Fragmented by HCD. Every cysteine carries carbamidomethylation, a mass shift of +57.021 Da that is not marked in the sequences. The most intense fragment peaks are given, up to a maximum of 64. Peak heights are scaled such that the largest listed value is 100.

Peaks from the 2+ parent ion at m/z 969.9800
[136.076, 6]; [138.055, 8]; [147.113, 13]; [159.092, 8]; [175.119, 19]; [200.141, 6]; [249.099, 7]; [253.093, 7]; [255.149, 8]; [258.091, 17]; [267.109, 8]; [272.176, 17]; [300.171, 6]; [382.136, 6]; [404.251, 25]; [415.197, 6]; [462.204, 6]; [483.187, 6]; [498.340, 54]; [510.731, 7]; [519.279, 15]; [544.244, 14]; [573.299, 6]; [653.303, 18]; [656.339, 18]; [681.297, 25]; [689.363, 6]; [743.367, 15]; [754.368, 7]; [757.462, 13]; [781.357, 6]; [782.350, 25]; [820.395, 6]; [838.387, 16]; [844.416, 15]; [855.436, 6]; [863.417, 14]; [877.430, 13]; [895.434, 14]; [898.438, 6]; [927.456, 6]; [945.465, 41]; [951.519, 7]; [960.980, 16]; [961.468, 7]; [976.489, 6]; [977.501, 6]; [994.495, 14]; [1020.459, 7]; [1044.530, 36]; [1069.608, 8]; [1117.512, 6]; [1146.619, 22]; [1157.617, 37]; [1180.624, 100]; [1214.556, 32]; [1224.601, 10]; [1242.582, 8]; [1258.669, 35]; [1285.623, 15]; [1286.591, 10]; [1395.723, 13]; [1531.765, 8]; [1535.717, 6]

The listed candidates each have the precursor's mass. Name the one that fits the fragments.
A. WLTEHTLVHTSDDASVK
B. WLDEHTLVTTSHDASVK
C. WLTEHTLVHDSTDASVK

Best fit: B

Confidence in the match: very high
Peak identities: 147.113 [y1]; 159.092 [immonium W]; 249.099 [int EH-H2O]; 253.093 [int HD]; 267.109 [int EH]; 272.176 [a2]; 300.171 [b2]; 382.136 [int DEH]; 404.251 [y4]; 415.197 [b3]; 483.187 [int DEHT]; 519.279 [y5]; 544.244 [b4]; 653.303 [a5]; 656.339 [y6]; 681.297 [b5]; 689.363 [y13-H2O++]; 743.367 [y7]; 754.368 [y14-NH3++]; 782.350 [b6]; 820.395 [y15++]; 838.387 [b15-H2O++]; 844.416 [y8]; 877.430 [b7-H2O]; 895.434 [b7]; 927.456 [y9-H2O]; 945.465 [y9]; 960.980 [p-H2O++]; 961.468 [p-NH3++]; 976.489 [b8-H2O]; 977.501 [b8-H2O 13C]; 994.495 [b8]; 1044.530 [y10]; 1157.617 [y11]; 1258.669 [y12]; 1395.723 [y13]; 1535.717 [b13]